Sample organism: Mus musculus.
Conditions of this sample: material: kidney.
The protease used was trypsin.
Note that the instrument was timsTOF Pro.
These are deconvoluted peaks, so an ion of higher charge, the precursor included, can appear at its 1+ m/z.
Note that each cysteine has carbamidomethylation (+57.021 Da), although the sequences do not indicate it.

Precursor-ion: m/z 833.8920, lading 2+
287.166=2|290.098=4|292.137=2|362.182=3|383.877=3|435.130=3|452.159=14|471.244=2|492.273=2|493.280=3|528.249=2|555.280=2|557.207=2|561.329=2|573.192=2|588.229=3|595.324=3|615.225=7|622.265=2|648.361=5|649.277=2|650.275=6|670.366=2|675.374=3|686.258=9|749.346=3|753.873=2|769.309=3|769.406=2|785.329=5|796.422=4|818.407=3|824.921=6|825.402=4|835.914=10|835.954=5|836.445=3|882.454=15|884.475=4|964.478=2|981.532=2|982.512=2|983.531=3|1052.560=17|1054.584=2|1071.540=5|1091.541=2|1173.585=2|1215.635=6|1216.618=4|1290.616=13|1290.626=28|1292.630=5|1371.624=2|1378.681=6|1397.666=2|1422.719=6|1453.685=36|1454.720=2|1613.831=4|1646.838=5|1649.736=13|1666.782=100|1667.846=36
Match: CQYYAVSFSK(+86.04)EAK
ID confidence: 0.45
Not ruled out: CQYYAVSFSKEAK(+86.04) - 0.40; other - 0.15
Taxon: Mus musculus
Precursor neutral mass: 1665.769 Da
Peak annotations, assuming the first:
m/z 561.329: y4
m/z 648.361: y5
m/z 882.454: y7
m/z 981.532: y8
m/z 1052.560: y9
m/z 1215.635: y10
m/z 1378.681: y11
m/z 753.873: y12++
m/z 452.159: b3
m/z 615.225: b4
m/z 686.258: b5
m/z 785.329: b6
m/z 435.130: b3-NH3
m/z 1666.782: precursor